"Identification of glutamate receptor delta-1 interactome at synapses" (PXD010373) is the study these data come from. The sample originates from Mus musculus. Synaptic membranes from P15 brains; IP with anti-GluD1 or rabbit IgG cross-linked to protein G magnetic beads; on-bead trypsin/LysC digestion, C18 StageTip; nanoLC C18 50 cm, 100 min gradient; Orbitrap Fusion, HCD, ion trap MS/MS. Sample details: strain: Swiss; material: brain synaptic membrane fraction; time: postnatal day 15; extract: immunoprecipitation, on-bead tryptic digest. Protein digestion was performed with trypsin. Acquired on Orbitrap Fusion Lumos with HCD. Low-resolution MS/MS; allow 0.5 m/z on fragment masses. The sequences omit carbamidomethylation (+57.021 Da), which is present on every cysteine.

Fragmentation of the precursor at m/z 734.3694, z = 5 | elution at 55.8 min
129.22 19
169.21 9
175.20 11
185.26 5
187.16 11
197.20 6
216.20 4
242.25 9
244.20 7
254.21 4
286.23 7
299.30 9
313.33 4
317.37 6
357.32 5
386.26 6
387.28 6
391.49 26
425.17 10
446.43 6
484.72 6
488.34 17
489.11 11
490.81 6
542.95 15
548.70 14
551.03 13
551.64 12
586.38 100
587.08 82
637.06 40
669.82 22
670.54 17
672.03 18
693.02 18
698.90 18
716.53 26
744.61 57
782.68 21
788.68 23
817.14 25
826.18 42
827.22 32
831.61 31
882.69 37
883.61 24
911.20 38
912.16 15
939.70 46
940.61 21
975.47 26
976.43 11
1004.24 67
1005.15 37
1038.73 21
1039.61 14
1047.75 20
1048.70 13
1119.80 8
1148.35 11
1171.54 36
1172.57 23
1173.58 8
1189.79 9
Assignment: LKDMELAHRELLNSLGGESSGGTTPVGSFHTEAAR (confidence 99%)
PTMs: none | Elemental formula: C155H251N47O54S | Precursor mass error: +1.3 ppm | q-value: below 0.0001 | Observed mass: 3666.811 Da | Stretches of unproven order: L1-K2, E5-N13, P25-V26, G27-T31
Fragment ions:
ion	m/z
y1	175.20
b2	242.25
y3	317.37
b3	357.32
y4	446.43
b4	488.34
y11^2	586.38
y12^2	637.06
b18^3	669.82
b19^3	698.90
y15^2	744.61
b13^2	782.68
b14^2	826.18
y17^2 or y7	831.61
b15^2	882.69
b16^2 or y27^3	911.20
b17^2	939.70
y9	975.47
y9+i	976.43
b18^2	1004.24
b19-18^2	1038.73
b19^2	1047.75
b21^2	1119.80
b22^2	1148.35
y11	1171.54
y11+i	1172.57
b23-18^2	1189.79